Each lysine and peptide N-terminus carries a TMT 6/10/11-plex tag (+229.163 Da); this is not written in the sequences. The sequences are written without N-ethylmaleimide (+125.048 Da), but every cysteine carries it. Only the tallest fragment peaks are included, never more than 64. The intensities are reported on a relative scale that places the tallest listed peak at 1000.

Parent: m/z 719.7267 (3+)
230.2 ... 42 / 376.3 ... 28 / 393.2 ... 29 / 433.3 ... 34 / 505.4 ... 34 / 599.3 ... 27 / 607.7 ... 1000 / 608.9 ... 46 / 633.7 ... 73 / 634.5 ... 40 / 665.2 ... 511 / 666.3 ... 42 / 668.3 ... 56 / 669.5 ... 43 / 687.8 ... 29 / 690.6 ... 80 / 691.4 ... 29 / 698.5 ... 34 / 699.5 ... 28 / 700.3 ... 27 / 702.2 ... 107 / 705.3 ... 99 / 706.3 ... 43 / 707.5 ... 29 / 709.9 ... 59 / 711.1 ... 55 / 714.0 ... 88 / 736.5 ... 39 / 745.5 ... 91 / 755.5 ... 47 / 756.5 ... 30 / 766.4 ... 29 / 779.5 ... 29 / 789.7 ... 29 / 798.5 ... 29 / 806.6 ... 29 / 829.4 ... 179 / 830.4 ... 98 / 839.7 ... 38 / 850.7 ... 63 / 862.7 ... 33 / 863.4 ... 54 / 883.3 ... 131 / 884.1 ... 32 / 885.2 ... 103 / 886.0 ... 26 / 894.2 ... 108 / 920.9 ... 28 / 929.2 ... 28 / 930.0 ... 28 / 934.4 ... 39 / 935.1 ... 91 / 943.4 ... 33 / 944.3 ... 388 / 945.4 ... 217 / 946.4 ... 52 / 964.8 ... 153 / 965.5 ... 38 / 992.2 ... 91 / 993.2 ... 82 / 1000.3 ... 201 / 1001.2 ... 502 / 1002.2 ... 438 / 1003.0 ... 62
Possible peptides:
1. YSFSDDTKSPLSVPR (confidence 99%)
PTMs: only the fixed ones
Molecular formula: C91[13C]8H155N21[15N]2O30
Monoisotopic mass: 2156.1519 Da
Error: +2.9 ppm
Source protein: Sorbin and SH3 domain-containing protein 1 (Sorbs1, Q62417)
Protein positions: 253-267
Order not fixed by the main ion series: S2-D5, T7-K8, P10-S12
Peaks accounted for: {"607.7": "y9^2+", "665.2": "y10^2+", "944.3": "b6", "945.4": "b6 isotope", "829.4": "b5", "883.3": "y14^2+", "894.2": "b12^2+", "702.2": "b8^2+", "830.4": "b5 isotope", "992.2": "b14^2+", "745.5": "b9^2+", "668.3": "y6", "755.5": "y7", "943.4": "b13^2+", "756.5": "y7 isotope", "393.2": "b1", "599.3": "a3"}

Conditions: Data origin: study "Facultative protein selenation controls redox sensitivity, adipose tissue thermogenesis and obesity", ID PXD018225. Organism(s): Mus musculus. Peptides were produced with trypsin as the protease. Instrument: LTQ Orbitrap Velos, CID. Low-resolution MS/MS; allow 0.5 m/z on fragment masses.